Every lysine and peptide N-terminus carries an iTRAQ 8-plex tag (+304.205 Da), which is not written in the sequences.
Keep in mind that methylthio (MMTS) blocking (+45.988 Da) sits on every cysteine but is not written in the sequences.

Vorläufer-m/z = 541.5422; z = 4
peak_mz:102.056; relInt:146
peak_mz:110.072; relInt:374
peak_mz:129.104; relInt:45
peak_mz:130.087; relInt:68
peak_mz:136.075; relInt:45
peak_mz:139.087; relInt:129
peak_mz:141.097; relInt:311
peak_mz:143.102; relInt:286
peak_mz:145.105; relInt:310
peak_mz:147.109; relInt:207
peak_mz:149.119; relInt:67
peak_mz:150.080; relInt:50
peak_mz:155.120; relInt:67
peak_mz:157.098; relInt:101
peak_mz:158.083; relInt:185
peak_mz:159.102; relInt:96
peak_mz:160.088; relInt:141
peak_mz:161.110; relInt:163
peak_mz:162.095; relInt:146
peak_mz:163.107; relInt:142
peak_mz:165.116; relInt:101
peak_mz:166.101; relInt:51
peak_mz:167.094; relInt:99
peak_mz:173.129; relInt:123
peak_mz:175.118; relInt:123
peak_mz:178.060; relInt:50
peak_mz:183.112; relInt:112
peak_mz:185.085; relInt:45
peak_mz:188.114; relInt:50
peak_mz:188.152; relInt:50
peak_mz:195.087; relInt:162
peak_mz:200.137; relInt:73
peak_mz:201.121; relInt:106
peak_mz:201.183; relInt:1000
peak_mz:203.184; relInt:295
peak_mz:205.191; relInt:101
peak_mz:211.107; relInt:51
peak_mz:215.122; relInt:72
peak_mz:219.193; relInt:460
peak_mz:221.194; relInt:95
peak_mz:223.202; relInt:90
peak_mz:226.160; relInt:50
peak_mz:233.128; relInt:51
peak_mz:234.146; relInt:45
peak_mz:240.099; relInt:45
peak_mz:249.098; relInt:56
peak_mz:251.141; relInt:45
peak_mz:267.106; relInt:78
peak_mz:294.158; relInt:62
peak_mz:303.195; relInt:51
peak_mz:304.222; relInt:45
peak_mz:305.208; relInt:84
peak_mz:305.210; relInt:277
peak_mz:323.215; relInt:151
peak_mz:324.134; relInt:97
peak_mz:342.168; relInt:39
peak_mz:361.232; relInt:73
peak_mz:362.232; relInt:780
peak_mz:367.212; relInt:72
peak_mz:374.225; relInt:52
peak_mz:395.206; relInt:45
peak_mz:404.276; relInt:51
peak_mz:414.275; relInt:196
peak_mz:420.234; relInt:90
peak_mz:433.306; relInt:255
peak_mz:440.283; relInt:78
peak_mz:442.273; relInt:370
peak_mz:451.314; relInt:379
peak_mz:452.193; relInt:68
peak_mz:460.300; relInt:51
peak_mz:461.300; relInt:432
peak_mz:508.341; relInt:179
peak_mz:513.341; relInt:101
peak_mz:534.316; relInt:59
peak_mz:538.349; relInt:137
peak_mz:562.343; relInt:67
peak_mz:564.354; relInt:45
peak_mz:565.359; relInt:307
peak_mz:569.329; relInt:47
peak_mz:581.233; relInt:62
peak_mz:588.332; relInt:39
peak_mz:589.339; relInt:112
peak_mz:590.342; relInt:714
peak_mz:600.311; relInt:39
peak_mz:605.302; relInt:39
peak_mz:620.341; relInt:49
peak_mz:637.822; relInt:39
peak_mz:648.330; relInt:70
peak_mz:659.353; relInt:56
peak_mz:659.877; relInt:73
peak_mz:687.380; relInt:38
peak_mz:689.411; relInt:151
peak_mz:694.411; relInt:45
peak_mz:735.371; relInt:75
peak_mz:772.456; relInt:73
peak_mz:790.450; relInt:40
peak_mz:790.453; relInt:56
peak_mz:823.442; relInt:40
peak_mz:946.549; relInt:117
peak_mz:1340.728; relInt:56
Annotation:
b1	362.232
b3	590.342
b2	461.300
y1	451.314
imm. H	110.072
y3	565.359
cleaved tag	305.210
a2	433.306
y2	508.341
b4	689.411
imm. E	102.056
b7	946.549
b11^2	735.371
b5-H2O	772.456
a3	562.343
b5	790.453
b10	1340.728
y1^2	226.160
y4	694.411
y5	823.442
y8-H2O^2	600.311
y9^2	637.822
Sequence: GVEVTVGHEQEEGGK [0.99]
Mods: only the fixed ones
Chemical formula: C78[13C]14H151N25[15N]2O32
Theoretical neutral mass: 2162.1429 Da
Precursor error: -1.5 ppm
Matched intensity: 35%
Bond coverage: 12 of 14
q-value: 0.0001
Protein match: Glutamine amidotransferase-like class 1 domain-containing protein 3, mitochondrial (GATD3, P0DPI2)
Residues: 189-203
Precursor neutral mass: 2162.140 Da
Order taken from the database: H8-Q10

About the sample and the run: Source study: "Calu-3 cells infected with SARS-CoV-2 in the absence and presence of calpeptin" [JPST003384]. Sample: Homo sapiens. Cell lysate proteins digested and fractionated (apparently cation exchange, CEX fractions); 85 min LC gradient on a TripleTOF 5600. Experimental condition: strain: Calu-3; material: cells. Protease: trypsin. Acquisition instrument: TripleTOF 5600.